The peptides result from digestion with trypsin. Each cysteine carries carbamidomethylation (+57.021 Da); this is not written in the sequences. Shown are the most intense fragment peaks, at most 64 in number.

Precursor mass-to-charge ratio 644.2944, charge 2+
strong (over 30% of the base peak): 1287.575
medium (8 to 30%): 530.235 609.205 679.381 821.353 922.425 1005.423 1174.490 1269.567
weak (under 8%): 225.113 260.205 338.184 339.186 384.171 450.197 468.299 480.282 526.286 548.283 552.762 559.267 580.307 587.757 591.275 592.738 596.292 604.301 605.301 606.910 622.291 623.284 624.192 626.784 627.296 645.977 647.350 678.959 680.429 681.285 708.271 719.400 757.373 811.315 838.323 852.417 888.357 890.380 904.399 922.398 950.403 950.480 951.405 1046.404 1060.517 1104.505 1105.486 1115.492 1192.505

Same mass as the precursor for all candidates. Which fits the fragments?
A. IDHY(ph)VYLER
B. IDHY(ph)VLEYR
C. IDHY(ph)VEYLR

Answer: B

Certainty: near certain, 99%
Assigned peaks:
- parent, 1287.575
- y8, 1174.490
- y7++, 530.235
- b4, 609.205
- b6, 821.353
- y5, 679.381
- y8++, 587.757
- b5, 708.271
- y6, 922.398
- y2, 338.184
- y3-NH3, 450.197
- b7, 950.403
- y6-H2O, 904.399
- y4, 580.307